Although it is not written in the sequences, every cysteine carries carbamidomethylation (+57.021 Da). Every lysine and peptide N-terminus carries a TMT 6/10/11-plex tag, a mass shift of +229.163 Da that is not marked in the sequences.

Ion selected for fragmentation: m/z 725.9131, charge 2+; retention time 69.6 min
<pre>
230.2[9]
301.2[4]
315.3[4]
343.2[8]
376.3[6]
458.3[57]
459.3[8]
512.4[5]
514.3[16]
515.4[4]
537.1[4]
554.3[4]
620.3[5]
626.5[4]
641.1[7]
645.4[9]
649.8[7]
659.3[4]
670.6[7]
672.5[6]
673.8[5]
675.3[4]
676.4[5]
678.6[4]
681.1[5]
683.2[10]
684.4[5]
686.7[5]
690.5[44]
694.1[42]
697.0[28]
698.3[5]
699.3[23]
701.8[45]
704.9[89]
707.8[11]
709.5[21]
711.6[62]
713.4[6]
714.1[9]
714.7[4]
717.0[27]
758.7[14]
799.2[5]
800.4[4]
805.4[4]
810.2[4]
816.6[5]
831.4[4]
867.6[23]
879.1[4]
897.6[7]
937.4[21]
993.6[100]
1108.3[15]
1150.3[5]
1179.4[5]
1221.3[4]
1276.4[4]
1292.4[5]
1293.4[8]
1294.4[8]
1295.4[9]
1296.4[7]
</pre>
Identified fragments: 554.3 y5 | 993.6 y10 | 1108.3 y11 | 343.2 b1 | 458.3 b2 | 626.5 b4 | 897.6 b7 | 315.3 a1 | 717.0 precursor-H2O^2 | 459.3 b2 13C
Sequence: LDPAALSPANPR 0.99
Molecular formula: C61[13C]4H108N17[15N]O19 | Explained intensity: 26% | Backbone bonds with an ion: 4 of 11 | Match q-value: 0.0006 | Protein: Membrane-associated phosphatidylinositol transfer protein 3 (PITPNM3, Q9BZ71) | Neutral mass: 1449.812 Da | Order taken from the database: P3-A4, A5-S7, P8-R12

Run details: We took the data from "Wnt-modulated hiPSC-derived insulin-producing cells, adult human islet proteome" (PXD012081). In terms of species, the sample is from Homo sapiens. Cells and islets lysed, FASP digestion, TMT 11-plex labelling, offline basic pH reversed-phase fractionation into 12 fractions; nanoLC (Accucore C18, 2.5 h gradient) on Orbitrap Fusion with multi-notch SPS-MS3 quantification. Sample conditions: run type: fraction series; material: hiPSC-derived pancreatic endocrine cells and adult pancreatic islets (mixed in TMT pool); extract: basic pH reversed-phase peptide fraction. The proteins were cleaved with trypsin. The instrument was Orbitrap Fusion, and the fragmentation method was CID. Fragment masses are of low resolution, good to about 0.5 m/z.